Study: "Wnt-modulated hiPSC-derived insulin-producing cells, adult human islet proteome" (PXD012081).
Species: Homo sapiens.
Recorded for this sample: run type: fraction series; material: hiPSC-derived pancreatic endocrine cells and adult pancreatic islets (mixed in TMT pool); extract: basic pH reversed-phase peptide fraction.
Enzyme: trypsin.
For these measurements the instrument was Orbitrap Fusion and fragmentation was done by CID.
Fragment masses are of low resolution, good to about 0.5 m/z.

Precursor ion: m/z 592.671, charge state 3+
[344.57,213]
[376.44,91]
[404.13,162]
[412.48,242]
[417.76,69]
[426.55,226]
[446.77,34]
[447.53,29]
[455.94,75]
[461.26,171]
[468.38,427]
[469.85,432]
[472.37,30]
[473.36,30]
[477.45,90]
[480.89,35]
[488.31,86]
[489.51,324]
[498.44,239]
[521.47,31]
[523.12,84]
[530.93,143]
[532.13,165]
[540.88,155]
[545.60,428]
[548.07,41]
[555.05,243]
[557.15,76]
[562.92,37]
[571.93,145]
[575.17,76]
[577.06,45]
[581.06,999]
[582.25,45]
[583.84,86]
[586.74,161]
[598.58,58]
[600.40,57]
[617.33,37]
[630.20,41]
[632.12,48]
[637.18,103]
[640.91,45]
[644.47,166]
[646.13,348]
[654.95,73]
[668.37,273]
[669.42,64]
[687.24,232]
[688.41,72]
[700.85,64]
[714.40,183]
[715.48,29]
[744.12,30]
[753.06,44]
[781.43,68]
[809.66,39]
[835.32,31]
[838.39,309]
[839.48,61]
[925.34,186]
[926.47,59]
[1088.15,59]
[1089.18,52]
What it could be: {"(+229.16)-ELQNHSGLSIPVPR": 0.99}
Modified residues: a TMT 6/10/11-plex tag on the N-terminus
Formula: C75[13C]4H131N22[15N]O23
Calculated mass: 1774.9893 Da
Cleavages seen: 10 of 13
Source protein: Chromodomain-helicase-DNA-binding protein 8 (CHD8, Q9HCK8)
Measured neutral mass: 1774.991 Da
Order not shown by the fragments: E1-L2, P11-V12, P13-R14
What each peak is: 581.06 [y5+]; 469.85 [b6++]; 468.38 [y4+]; 838.39 [y8+]; 668.37 [y6+]; 555.05 [b8++]; 498.44 [b7++]; 426.55 [b5++]; 925.34 [y9+]; 714.40 [b4+]; 532.13 [y10++]; 586.74 [prec-H2O+++]; 654.95 [b10++]; 781.43 [y7+]; 669.42 [y6+ isotope]; 839.48 [y8+ isotope]; 926.47 [y9+ isotope]; 600.40 [b3+]; 753.06 [b12++]; 472.37 [b2+]; 715.48 [b4+ isotope]